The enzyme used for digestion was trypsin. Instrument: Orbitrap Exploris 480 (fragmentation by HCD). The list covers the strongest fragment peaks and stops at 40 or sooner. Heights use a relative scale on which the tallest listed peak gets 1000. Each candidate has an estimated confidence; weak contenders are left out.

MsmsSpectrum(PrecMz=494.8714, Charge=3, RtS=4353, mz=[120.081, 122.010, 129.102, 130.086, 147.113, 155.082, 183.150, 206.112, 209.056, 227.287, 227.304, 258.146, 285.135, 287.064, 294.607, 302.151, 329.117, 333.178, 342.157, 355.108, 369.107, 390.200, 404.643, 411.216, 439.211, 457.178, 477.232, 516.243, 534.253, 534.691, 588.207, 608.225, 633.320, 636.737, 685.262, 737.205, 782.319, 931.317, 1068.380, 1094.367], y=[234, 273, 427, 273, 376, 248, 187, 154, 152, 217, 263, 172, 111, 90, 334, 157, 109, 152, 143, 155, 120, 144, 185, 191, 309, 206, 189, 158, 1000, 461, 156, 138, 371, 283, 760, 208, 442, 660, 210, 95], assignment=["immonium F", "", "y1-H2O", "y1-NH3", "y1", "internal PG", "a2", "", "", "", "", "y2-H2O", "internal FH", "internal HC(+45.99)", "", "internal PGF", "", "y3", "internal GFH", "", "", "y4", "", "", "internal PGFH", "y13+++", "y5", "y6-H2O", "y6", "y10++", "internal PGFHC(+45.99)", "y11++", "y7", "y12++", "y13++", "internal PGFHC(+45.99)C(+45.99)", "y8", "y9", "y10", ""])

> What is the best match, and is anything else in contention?
1. LPGFHC(+45.99)C(+45.99)VGSGGEK (0.99)